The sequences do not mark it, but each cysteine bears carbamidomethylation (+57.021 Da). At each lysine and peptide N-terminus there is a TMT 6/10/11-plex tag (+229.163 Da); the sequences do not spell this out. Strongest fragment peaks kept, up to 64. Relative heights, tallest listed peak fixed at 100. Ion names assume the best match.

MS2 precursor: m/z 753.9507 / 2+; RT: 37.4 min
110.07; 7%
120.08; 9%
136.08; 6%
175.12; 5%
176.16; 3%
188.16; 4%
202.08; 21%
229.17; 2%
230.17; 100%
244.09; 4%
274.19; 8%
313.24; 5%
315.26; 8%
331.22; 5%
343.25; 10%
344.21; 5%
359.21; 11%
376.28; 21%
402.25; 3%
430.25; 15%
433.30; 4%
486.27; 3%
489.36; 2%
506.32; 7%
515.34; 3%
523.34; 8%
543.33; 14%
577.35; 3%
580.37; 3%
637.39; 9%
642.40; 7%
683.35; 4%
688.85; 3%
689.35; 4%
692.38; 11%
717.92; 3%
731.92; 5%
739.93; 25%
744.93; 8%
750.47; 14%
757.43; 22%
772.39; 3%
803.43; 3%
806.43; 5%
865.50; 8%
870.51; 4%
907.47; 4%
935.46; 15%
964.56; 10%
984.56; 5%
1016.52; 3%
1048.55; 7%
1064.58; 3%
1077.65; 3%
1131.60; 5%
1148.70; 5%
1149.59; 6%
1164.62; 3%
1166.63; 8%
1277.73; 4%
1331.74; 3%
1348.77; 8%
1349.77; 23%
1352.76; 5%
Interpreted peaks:
120.08  immonium F
230.17  tag ion
331.22  a1
359.21  b1
376.28  y1
402.25  a2
430.25  b2
506.32  y2-NH3
515.34  a3
523.34  y2
543.33  b3
637.39  y3
642.40  b4
750.47  y4
757.43  b5
865.50  y5
870.51  b6
964.56  y6
984.56  b7
1077.65  y7
Matches: {"EAIVDINFK": "99%"}
Modifications: only the fixed ones | Molecular formula: C64[13C]8H117N13[15N]2O19 | Bonds covered: 8 of 8 | Precursor neutral mass: 1505.887 Da | Residues the ladder does not order: none

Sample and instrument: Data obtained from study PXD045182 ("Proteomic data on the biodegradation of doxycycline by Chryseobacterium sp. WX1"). Sampled organism(s): Chryseobacterium sp. P567. Experimental condition: strain: WX1; material: cells; time: 24 h; medium: doxycycline degradation medium. Cleaved with trypsin. Peptides were fragmented with HCD and the spectra were recorded on Orbitrap Exploris 480.